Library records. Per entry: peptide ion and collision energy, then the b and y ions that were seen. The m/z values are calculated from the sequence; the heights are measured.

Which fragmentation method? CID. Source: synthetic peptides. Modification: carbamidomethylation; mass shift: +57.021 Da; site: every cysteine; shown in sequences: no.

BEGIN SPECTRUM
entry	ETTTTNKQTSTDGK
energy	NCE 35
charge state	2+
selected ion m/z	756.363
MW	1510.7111
|| MZ || INTENSITY || assignment ||
|| 1308.591 || 100.00 || b12+ ||
|| 691.842 || 68.02 || y13++ ||
|| 608.289 || 48.00 || y6+ ||
|| 590.794 || 35.01 || y11++ ||
|| 641.318 || 35.01 || y12++ ||
|| 978.485 || 35.01 || y9+ ||
|| 507.241 || 33.01 || y5+ ||
|| 736.347 || 31.01 || y7+ ||
|| 1079.533 || 31.01 || y10+ ||
|| 1005.485 || 29.00 || b9+ ||
|| 864.442 || 18.01 || y8+ ||
|| 904.437 || 13.00 || b8+ ||
|| 319.161 || 11.00 || y3+ ||
|| 1365.613 || 8.00 || b13+ ||
|| 503.246 || 7.00 || b9++ ||
|| 683.310 || 7.00 || b13++ ||
|| 1092.517 || 7.00 || b10+ ||
|| 648.284 || 5.00 || b6+ ||
|| 1180.580 || 5.00 || y11+ ||
|| 654.799 || 4.00 || b12++ ||
|| 489.746 || 3.00 || y9++ ||
|| 776.378 || 3.00 || b7+ ||
|| 1382.676 || 3.00 || y13+ ||
|| 231.098 || 2.00 || b2+ ||
END SPECTRUM

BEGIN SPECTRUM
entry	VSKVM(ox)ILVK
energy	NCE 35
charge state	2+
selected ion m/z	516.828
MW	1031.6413
|| MZ || INTENSITY || assignment ||
|| 423.778 || 100.00 || y7++ ||
|| 467.294 || 100.00 || y8++ ||
|| 718.453 || 56.93 || y6+ ||
|| 619.385 || 25.00 || y5+ ||
|| 886.543 || 23.61 || b8+ ||
|| 846.548 || 19.45 || y7+ ||
|| 787.475 || 16.66 || b7+ ||
|| 414.271 || 13.89 || b4+ ||
|| 472.349 || 13.89 || y4+ ||
|| 246.181 || 8.33 || y2+ ||
|| 315.203 || 6.95 || b3+ ||
|| 674.391 || 6.95 || b6+ ||
|| 933.580 || 5.55 || y8+ ||
|| 187.108 || 4.17 || b2+ ||
|| 359.265 || 4.17 || y3+ ||
|| 561.307 || 4.17 || b5+ ||
|| 147.113 || 1.39 || y1+ ||
|| 359.730 || 1.39 || y6++ ||
|| 394.241 || 1.39 || b7++ ||
END SPECTRUM

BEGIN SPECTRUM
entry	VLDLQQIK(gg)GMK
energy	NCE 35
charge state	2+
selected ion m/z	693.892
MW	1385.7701
|| MZ || INTENSITY || assignment ||
|| 587.816 || 100.00 || y9++ ||
|| 577.313 || 75.00 || y4+ ||
|| 818.455 || 71.00 || y6+ ||
|| 946.514 || 60.99 || y7+ ||
|| 335.175 || 58.98 || y3+ ||
|| 1052.610 || 48.00 || b8+ ||
|| 1240.672 || 42.99 || b10+ ||
|| 328.187 || 40.99 || b3+ ||
|| 1174.625 || 37.01 || y9+ ||
|| 644.358 || 35.01 || y10++ ||
|| 530.303 || 33.01 || y8++ ||
|| 810.472 || 32.01 || b7+ ||
|| 1059.598 || 22.00 || y8+ ||
|| 569.329 || 18.99 || b5+ ||
|| 441.271 || 14.00 || b4+ ||
|| 473.761 || 13.00 || y7++ ||
|| 213.160 || 6.00 || b2+ ||
|| 278.153 || 5.00 || y2+ ||
|| 620.840 || 5.00 || b10++ ||
|| 555.319 || 4.00 || b9++ ||
|| 697.388 || 4.00 || b6+ ||
|| 1109.631 || 4.00 || b9+ ||
|| 409.731 || 2.00 || y6++ ||
|| 526.809 || 2.00 || b8++ ||
END SPECTRUM

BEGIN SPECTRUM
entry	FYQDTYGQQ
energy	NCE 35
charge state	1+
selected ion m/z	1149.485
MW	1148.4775
|| MZ || INTENSITY || assignment ||
|| 1003.416 || 100.00 || b8+ ||
|| 818.336 || 56.98 || b6+ ||
|| 875.357 || 20.00 || b7+ ||
|| 495.220 || 16.00 || y4+ ||
|| 554.225 || 15.00 || b4+ ||
|| 655.272 || 15.00 || b5+ ||
|| 711.294 || 14.00 || y6+ ||
|| 839.353 || 14.00 || y7+ ||
|| 596.267 || 11.00 || y5+ ||
|| 439.198 || 3.00 || b3+ ||
|| 332.156 || 2.00 || y3+ ||
|| 1002.416 || 2.00 || y8+ ||
END SPECTRUM